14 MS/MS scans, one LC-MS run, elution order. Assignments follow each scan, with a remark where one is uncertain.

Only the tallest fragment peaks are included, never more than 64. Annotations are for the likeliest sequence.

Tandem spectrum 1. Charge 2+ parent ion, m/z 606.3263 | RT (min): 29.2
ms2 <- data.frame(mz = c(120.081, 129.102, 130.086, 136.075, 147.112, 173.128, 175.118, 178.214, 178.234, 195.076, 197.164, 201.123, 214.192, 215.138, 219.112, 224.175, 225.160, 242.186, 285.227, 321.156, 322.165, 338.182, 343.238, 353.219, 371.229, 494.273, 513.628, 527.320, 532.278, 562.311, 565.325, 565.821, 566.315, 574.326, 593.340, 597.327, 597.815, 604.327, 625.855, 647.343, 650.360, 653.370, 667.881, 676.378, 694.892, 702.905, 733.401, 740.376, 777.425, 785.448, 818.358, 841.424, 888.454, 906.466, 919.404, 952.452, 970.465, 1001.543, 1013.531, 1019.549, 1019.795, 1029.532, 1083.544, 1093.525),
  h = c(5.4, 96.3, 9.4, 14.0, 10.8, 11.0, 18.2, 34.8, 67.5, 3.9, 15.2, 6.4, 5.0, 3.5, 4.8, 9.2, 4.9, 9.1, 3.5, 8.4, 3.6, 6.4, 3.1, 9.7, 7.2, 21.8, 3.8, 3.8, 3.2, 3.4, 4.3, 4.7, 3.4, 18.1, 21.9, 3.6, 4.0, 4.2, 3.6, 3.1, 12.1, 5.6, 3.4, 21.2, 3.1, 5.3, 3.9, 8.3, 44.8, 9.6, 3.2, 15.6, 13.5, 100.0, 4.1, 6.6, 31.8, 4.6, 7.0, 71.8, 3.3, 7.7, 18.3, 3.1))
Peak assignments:
175.12 → y1 +R
338.18 → y2 +Y
494.27 → y4 +GV
593.34 → y5 +V
740.38 → y6 +M(+15.99)
841.42 → y7 +T
970.47 → y8 +E
1083.54 → y9 +L
242.19 → b2 +KL
371.23 → b3 +E
321.16 → y2-NH3
676.38 → y6-CH4SO
777.43 → y7-CH4SO
906.47 → y8-CH4SO
952.45 → y8-H2O
1019.55 → y9-CH4SO
224.18 → b2-H2O
225.16 → b2-NH3
353.22 → b3-H2O
214.19 → a2
343.24 → a3
574.33 → precursor-CH4SO²⁺
597.33 → precursor-H2O²⁺
597.82 → precursor-NH3²⁺
136.08 → immonium Y
Plausible peptides:
1. KLETM(+15.99)VGVYR	0.99
Error: +0.0 ppm | Residues the ladder does not order: G7-V8

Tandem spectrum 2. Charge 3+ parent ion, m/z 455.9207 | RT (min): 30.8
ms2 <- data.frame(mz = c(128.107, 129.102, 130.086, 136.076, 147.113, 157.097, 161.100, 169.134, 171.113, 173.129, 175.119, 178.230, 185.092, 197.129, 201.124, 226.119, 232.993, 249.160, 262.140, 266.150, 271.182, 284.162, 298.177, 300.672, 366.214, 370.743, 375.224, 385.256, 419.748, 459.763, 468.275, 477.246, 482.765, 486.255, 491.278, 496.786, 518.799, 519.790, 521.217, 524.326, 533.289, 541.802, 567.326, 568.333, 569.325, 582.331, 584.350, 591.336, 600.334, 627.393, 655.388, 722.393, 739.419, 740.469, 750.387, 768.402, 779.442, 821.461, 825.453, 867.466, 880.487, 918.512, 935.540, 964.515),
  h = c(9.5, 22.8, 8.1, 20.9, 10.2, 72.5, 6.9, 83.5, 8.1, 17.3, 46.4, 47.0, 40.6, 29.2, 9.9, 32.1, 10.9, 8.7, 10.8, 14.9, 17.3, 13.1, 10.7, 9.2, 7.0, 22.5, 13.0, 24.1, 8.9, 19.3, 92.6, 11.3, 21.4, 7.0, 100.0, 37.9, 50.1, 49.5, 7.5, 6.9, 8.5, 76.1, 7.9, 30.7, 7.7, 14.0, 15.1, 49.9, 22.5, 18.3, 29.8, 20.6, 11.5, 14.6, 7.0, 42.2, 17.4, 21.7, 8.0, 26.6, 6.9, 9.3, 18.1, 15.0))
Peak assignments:
175.12 → y1 +R
385.26 → y3 +PI
271.18 → y4²⁺ +R
491.28 → y8²⁺
541.80 → y9²⁺ +T
591.34 → y10²⁺ +V
185.09 → b2 +SP
284.16 → b3 +V
524.33 → y4-NH3
768.40 → y6-NH3
867.47 → y7-NH3
964.52 → y8-NH3
482.77 → y8-NH3²⁺
533.29 → y9-NH3²⁺
582.33 → y10-H2O²⁺
266.15 → b3-H2O
157.10 → a2
298.18 → int(PVT)
Plausible peptides:
1. SPVTPVS(+27.99)ERPIR	0.85
2. other	0.15
Error: -0.7 ppm | Residues the ladder does not order: S1-P2, P5-E8, P10-I11

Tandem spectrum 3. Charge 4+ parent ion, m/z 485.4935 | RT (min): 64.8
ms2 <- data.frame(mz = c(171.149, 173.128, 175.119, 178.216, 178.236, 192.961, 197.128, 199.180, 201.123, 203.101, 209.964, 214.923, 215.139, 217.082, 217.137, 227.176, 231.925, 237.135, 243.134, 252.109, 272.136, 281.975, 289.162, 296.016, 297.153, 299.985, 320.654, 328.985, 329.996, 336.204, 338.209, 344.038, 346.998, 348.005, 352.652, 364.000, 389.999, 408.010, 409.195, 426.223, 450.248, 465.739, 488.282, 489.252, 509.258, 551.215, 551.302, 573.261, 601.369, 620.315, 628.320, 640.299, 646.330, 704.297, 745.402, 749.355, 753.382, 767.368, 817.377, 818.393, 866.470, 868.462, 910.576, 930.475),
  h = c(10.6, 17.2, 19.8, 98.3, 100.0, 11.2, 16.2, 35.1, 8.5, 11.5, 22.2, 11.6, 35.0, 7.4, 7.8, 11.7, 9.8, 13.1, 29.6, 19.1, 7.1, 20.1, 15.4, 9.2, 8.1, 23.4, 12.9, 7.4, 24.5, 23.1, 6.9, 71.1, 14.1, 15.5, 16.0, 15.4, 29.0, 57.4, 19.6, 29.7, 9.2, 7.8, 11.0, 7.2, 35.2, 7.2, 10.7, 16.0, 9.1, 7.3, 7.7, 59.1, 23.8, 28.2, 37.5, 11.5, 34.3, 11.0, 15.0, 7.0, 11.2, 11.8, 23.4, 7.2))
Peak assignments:
175.12 → y1 +R
289.16 → y2 +N
426.22 → y3 +H
573.26 → y4 +M(+15.99)
704.30 → y5 +M
352.65 → y5²⁺
817.38 → y6 +L
409.20 → y6²⁺
930.48 → y7 +L
465.74 → y7²⁺
336.20 → b3 +VVH
450.25 → b4 +N
551.30 → b5 +T
767.37 → b7 +SE
272.14 → y2-NH3
509.26 → y4-CH4SO
640.30 → y5-CH4SO
320.65 → y5-CH4SO²⁺
753.38 → y6-CH4SO
866.47 → y7-CH4SO
620.32 → b6-H2O
749.36 → b7-H2O
171.15 → a2
Plausible peptides:
1. VVHNTSELELLMM(+15.99)HNR	0.95
Error: -0.1 ppm | Organism: Arabidopsis thaliana | Residues the ladder does not order: V1-H3, S6-E7, L8-E9

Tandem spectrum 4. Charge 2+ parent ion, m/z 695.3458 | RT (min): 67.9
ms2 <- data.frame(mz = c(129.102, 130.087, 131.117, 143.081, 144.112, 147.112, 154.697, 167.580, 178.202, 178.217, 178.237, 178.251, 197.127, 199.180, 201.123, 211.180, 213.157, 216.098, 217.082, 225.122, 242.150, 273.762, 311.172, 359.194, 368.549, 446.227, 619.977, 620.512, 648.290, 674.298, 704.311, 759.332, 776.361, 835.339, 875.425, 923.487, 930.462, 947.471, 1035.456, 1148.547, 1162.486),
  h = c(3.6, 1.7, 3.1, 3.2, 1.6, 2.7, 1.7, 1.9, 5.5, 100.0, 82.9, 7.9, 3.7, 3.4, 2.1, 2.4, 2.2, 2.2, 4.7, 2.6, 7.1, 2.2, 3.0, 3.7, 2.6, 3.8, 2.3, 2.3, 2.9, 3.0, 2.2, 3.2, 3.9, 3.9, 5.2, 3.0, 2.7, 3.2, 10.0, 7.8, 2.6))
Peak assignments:
147.11 → y1 +K
359.19 → y3 +PD
446.23 → y4 +S
648.29 → y5 +W(+15.99)
776.36 → y6 +Q
875.43 → y7 +V
1035.46 → y8 +C(+57.02)
1148.55 → y9 +L
143.08 → b2 +AA
242.15 → b3 +V
129.10 → y1-H2O
130.09 → y1-NH3
759.33 → y6-NH3
Plausible peptides:
1. AAVLC(+57.02)VQW(+15.99)SPDK	0.90
Error: +0.9 ppm | Residues the ladder does not order: P10-D11

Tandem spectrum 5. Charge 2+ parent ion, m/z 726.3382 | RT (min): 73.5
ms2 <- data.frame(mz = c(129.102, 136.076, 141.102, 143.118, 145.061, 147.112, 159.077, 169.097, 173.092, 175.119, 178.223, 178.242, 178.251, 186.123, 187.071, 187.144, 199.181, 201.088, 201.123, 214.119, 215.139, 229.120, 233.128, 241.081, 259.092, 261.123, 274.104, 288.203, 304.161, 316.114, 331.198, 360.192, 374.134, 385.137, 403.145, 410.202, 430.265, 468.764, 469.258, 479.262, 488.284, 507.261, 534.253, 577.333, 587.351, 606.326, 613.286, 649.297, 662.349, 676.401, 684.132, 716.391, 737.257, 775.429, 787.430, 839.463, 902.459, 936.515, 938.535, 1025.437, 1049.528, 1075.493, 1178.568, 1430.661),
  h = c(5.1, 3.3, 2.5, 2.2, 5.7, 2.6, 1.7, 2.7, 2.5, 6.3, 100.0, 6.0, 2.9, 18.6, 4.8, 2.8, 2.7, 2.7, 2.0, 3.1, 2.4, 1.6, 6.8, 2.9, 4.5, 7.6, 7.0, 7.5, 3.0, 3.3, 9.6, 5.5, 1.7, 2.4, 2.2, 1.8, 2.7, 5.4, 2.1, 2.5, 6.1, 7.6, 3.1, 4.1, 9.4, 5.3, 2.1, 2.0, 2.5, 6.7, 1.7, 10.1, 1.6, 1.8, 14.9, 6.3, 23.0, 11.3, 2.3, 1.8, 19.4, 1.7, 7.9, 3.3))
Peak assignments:
175.12 → y1 +R
288.20 → y2 +I
488.28 → y4 +AE
587.35 → y5 +V
716.39 → y6 +E
787.43 → y7 +A
902.46 → y8 +D
1049.53 → y9 +F
1178.57 → y10 +E
145.06 → b2 +SG
274.10 → b3 +E
403.15 → b4 +E
385.14 → b4-H2O
316.11 → int(GEE)
Plausible peptides:
1. SGEEFDAEVAEIR	0.99
Error: +2.9 ppm | Residues the ladder does not order: S1-G2, A10-E11

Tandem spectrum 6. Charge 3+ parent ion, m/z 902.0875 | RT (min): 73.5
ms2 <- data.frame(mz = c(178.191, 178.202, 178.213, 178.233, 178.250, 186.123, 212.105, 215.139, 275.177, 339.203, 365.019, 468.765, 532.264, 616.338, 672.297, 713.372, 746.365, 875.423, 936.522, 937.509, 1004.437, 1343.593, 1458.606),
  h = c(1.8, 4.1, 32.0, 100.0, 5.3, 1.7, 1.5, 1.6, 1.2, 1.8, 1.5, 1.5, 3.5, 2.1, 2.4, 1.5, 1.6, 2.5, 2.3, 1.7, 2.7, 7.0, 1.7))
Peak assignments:
532.26 → y4
746.37 → y6 +VD
1004.44 → y8 +EE
1343.59 → y11 +PNQ
672.30 → y11²⁺
Plausible peptides:
1. LADGYQM(+15.99)PLQLNPNQEEVDHYGR via the M+1 peak	0.60
2. other	0.40

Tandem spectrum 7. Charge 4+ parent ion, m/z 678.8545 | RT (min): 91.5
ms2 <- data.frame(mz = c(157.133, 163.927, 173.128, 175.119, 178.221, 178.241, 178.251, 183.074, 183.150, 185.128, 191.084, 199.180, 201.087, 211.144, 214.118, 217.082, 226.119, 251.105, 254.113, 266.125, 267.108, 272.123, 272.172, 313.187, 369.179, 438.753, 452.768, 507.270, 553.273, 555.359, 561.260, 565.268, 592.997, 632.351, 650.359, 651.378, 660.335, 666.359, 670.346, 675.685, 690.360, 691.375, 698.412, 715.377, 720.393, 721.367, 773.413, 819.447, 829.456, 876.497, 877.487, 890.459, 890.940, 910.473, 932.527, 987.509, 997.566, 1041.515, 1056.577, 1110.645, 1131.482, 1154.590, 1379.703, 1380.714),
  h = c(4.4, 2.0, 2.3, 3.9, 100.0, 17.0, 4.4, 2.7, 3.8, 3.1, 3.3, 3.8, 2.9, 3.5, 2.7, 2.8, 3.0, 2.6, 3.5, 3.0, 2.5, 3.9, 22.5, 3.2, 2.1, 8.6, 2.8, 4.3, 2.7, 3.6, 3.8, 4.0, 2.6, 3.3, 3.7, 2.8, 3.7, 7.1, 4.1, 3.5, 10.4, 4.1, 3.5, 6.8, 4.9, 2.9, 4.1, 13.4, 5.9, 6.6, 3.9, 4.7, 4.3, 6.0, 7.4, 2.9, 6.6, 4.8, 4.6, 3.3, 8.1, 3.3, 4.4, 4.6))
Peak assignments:
561.26 → y5
660.34 → y6 +V
773.41 → y7 +L
910.47 → y8 +H
1041.52 → y9 +M
1154.59 → y10 +L
1379.70 → y13 +PGA
690.36 → y13²⁺
185.13 → b2 +LA
313.19 → b3 +Q
691.38 → b6 +LQH
819.45 → b7 +Q
932.53 → b8 +L
715.38 → b13²⁺
157.13 → a2
226.12 → int(PGA)
254.11 → int(PSS-H2O)
272.12 → int(PSS)
507.27 → int(QLQH)
1380.71 → y13+i
Plausible peptides:
1. LAQLQHQLPSSEPGALMHLVADNNK via the M+1 peak	0.99
Residues the ladder does not order: L1-A2, L4-H6, P9-E12, G14-A15, A21-K25

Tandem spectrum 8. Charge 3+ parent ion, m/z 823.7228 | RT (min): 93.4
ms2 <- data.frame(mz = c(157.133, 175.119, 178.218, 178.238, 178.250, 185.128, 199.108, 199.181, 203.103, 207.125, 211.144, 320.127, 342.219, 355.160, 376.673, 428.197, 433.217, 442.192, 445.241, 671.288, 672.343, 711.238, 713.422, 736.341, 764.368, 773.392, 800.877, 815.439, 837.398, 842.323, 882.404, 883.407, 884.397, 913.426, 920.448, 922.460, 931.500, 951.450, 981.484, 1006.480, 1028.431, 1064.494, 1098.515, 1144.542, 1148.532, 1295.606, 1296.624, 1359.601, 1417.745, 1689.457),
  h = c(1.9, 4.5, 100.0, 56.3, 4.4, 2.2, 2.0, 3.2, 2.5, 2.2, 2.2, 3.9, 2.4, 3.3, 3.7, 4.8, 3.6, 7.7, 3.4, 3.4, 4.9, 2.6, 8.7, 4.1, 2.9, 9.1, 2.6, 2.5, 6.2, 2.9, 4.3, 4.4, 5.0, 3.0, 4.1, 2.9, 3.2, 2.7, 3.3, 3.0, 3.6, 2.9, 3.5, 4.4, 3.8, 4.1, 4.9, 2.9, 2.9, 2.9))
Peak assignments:
175.12 → y1 +R
736.34 → y6
837.40 → y7 +T
1098.52 → y9 +NF
1359.60 → y11 +FN
442.19 → b7²⁺
981.48 → b16²⁺
672.34 → y6-CH4SO
773.39 → y7-CH4SO
1295.61 → y11-CH4SO
Plausible peptides:
1. MPEQYPHLIFNNFTTQM(+15.99)GQR via the M+1 peak	0.70
2. other	0.30

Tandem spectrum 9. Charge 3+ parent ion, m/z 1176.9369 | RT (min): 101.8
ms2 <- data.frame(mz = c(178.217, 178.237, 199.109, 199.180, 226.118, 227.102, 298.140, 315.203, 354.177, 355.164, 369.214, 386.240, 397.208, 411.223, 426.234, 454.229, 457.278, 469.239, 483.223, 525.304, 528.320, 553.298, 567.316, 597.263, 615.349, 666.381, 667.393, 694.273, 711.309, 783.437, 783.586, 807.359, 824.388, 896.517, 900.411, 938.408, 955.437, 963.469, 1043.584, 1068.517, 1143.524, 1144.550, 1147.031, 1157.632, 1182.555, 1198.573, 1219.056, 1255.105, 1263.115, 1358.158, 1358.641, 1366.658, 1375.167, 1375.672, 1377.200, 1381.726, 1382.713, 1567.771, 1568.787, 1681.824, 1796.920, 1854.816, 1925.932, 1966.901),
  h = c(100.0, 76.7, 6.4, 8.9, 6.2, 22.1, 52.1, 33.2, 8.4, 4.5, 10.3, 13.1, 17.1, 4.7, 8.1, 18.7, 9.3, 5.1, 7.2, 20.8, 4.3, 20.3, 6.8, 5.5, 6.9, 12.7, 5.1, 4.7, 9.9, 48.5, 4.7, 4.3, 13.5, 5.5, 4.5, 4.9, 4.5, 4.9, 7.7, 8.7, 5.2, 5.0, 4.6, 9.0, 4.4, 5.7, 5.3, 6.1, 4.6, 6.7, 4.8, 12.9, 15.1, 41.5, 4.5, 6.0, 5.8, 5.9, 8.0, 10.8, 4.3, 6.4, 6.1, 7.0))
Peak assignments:
315.20 → y3 +PAK
386.24 → y4 +A
457.28 → y5 +A
528.32 → y6 +A
615.35 → y7 +S
783.44 → y9 +PA
896.52 → y10 +L
1043.58 → y11 +F
1157.63 → y12 +N
1381.73 → y14 +SH
1567.77 → y16 +GE
1681.82 → y17 +N
1925.93 → y19 +MI
963.47 → y19²⁺
1198.57 → y23²⁺
1375.17 → y26²⁺ +PQQ
369.21 → y4-NH3
1068.52 → y21-NH3²⁺
1366.66 → y26-NH3²⁺
199.18 → a2
298.14 → int(PEA)
354.18 → int(PQQ)
397.21 → int(PEAV)
411.22 → int(IPEA)
454.23 → int(PEAVG)
469.24 → int(PASAAA)
483.22 → int(PQQE)
553.30 → int(PEAVGV)
597.26 → int(PQQEN)
711.31 → int(PQQENN)
1375.67 → y26²⁺+i
1568.79 → y16+i
Plausible peptides:
1. IIPEAVGVPQQENNIMINGESHNFLPASAAAPAK via the M+1 peak	0.85
2. other	0.15
Residues the ladder does not order: I1-V8, P9-Q11, E12-I15, M16-I17, G19-E20, S21-H22, P26-A27, P32-K34

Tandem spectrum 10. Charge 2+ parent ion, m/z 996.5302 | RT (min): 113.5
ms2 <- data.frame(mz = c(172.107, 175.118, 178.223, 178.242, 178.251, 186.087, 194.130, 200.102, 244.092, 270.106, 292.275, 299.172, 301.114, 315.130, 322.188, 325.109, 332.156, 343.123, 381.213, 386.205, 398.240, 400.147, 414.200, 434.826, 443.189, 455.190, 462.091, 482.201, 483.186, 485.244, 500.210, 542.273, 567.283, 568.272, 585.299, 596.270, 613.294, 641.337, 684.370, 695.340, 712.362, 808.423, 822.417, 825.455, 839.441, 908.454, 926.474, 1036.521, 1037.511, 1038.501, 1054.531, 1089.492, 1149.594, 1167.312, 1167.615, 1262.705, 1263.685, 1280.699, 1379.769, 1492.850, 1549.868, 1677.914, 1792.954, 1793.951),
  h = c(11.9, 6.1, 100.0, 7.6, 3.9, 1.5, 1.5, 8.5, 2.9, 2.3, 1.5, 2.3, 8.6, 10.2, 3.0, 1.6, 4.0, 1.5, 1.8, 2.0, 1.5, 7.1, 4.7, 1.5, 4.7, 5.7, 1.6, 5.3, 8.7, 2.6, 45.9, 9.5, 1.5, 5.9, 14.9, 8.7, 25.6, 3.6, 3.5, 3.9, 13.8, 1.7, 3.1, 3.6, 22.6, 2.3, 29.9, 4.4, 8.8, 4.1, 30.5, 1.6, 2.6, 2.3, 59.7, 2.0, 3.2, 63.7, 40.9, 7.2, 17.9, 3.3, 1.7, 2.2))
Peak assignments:
175.12 → y1 +R
322.19 → y2 +F
542.27 → y4 +GY
641.34 → y5 +V
839.44 → y7 +PT
926.47 → y8 +S
1054.53 → y9 +Q
1167.62 → y10 +L
1280.70 → y11 +I
1379.77 → y12 +V
1492.85 → y13 +L
1549.87 → y14 +G
1792.95 → y16 +DQ
200.10 → b2 +(+57.02)-AA
315.13 → b3 +D
443.19 → b4 +Q
500.21 → b5 +G
613.29 → b6 +L
712.36 → b7 +V
822.42 → y7-NH3
908.45 → y8-H2O
1036.52 → y9-H2O
1037.51 → y9-NH3
1149.59 → y10-H2O
482.20 → b5-H2O
483.19 → b5-NH3
596.27 → b6-NH3
695.34 → b7-NH3
808.42 → b8-NH3
172.11 → a2
585.30 → a6
684.37 → a7
186.09 → int(QG)
244.09 → int(DQ)
299.17 → int(QGL)
301.11 → int(DQG)
398.24 → int(QGLV)
414.20 → int(DQGL)
1793.95 → y16+i
Plausible peptides:
1. (+57.02)-AADQGLVILQSPTVGYFR	0.50
2. other	0.50

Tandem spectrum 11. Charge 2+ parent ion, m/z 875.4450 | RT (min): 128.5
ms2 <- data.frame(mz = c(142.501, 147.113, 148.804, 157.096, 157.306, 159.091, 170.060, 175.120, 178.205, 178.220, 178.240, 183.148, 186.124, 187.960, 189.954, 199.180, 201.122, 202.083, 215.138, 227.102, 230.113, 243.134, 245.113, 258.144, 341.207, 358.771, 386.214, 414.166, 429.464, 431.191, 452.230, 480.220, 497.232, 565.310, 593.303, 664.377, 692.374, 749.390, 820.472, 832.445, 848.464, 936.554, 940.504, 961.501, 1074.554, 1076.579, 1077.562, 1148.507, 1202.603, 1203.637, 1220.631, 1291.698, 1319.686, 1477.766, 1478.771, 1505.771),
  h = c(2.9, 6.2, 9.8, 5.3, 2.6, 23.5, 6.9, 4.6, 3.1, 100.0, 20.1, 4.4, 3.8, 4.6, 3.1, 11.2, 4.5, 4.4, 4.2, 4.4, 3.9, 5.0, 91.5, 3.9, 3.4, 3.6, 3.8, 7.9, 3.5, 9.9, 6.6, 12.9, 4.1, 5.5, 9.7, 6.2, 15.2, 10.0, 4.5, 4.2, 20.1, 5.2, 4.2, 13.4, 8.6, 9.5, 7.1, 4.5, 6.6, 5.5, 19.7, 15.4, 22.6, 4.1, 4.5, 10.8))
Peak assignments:
245.11 → y2 +PE
431.19 → y3 +W
480.22 → b5
593.30 → b6 +I
692.37 → b7 +V
749.39 → b8 +G
848.46 → b9 +V
1076.58 → b11 +LD
1220.63 → b13 +SG
1319.69 → b14 +V
1505.77 → b15 +W
227.10 → y2-H2O
1202.60 → b13-H2O
565.31 → a6
664.38 → a7
820.47 → a9
1291.70 → a14
157.10 → int(VG)
159.09 → immonium W
Plausible peptides:
1. HGDGIIVGVLDSGVWPE	0.99
Error: +1.2 ppm | Residues the ladder does not order: H1-I5, L10-D11, S12-G13, P16-E17

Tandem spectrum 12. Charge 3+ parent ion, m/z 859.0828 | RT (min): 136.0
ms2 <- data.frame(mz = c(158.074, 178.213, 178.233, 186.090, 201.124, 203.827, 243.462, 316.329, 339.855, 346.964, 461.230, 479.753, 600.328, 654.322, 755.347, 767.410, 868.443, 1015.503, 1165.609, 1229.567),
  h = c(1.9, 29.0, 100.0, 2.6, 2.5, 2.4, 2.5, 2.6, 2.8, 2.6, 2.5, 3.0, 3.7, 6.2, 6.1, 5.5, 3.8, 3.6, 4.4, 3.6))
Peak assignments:
654.32 → y6
767.41 → y7 +L
1229.57 → y11
755.35 → b6
868.44 → b7 +L
1015.50 → b8 +F
Plausible peptides:
1. DHFNQLLFSSGVTDM(+15.99)VLSTFSGR via the M+1 peak	0.90
Residues the ladder does not order: D1-L6, S9-V12, T13-V16, S18-R23

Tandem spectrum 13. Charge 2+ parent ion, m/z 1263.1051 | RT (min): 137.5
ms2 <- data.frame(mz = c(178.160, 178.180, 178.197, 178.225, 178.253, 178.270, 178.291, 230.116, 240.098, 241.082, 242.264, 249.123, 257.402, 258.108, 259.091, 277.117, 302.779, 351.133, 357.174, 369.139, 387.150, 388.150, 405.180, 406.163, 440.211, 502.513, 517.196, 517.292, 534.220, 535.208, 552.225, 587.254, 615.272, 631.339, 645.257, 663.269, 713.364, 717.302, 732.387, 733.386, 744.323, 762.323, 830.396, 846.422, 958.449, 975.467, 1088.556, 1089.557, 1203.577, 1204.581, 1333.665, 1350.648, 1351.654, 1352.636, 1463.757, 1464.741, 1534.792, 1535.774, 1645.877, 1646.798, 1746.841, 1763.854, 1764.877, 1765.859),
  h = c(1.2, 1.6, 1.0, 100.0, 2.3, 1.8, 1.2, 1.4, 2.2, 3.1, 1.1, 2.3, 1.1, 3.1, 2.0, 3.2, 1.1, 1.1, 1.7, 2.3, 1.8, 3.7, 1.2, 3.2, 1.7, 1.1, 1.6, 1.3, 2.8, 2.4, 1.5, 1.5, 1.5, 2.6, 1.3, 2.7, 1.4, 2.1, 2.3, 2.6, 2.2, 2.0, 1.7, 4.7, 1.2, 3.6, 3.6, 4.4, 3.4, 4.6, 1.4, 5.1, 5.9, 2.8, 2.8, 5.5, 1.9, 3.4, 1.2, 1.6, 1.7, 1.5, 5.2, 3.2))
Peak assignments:
517.29 → y4
631.34 → y5 +N
732.39 → y6 +T
846.42 → y7 +N
975.47 → y8 +E
1088.56 → y9 +L
1203.58 → y10 +D
1350.65 → y11 +F
1463.76 → y12 +L
1534.79 → y13 +A
1763.85 → y15 +TQ
277.12 → b2 +EF
406.16 → b3 +E
535.21 → b4 +E
663.27 → b5 +Q
762.32 → b6 +V
958.45 → y8-NH3
1746.84 → y15-NH3
388.15 → b3-H2O
517.20 → b4-H2O
645.26 → b5-H2O
744.32 → b6-H2O
249.12 → a2
357.17 → int(EQV)
369.14 → int(EEQ-H2O)
387.15 → int(EEQ)
534.22 → int(FEEQ)
1089.56 → y9+i
1204.58 → y10+i
1351.65 → y11+i
Plausible peptides:
1. EFEEQVTQALFDLENTNQELK	0.99
Error: -0.5 ppm | Organism: Arabidopsis thaliana | Residues the ladder does not order: E1-F2, T7-Q8, Q18-K21

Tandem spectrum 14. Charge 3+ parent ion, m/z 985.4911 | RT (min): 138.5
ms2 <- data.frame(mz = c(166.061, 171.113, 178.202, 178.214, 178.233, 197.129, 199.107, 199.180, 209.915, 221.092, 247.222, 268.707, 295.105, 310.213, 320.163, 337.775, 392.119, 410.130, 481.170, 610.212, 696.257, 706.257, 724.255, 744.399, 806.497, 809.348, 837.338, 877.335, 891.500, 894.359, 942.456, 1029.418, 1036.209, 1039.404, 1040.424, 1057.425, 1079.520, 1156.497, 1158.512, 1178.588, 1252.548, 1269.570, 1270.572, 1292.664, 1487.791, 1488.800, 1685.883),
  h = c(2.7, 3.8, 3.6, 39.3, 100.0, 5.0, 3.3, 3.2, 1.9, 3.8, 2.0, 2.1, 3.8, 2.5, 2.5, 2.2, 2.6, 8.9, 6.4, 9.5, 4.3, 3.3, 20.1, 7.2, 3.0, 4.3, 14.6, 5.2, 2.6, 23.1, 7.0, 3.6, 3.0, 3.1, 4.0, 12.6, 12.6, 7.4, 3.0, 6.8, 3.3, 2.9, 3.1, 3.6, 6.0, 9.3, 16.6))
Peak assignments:
942.46 → y7
1079.52 → y8 +H
1178.59 → y9 +V
1487.79 → y12 +PVI
744.40 → y12²⁺
1685.88 → y14 +PT
166.06 → b1 +(+27.99)-H
295.11 → b2 +E
410.13 → b3 +D
481.17 → b4 +A
610.21 → b5 +E
724.26 → b6 +N
837.34 → b7 +I
894.36 → b8 +G
1057.43 → b9 +Y
1156.50 → b10 +V
1269.57 → b11 +I
392.12 → b3-H2O
877.34 → b8-NH3
1039.40 → b9-H2O
1252.55 → b11-NH3
696.26 → a6
809.35 → a7
171.11 → int(IG)
197.13 → int(PV)
199.11 → int(PT)
221.09 → int(GY)
310.21 → int(VIP)
320.16 → int(GYV)
1270.57 → b11+i
1488.80 → y12+i
Plausible peptides:
1. (+27.99)-HEDAENIGYVIPTPVIVHFIQDYEK	0.90
Error: +0.6 ppm | Residues the ladder does not order: P12-T13, P14-I16, F19-K25

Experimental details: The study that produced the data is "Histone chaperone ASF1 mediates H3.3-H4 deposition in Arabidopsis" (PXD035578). Species of origin: Arabidopsis thaliana. The study asks whether the Arabidopsis histone chaperone ASF1 works with the HIRA (H3.3) or CAF-1 (H3.1) deposition pathway. Immunoprecipitation-mass spectrometry of tagged ASF1A and ASF1B from inflorescences identified interacting proteins, alongside genetic, chromatin and transcriptomic analyses of asf1 mutants. Recorded for this sample: strain: Col-0; method: IP-MS, 140 min gradient, Orbitrap. The proteins had been digested by trypsin. Fragmentation used: HCD.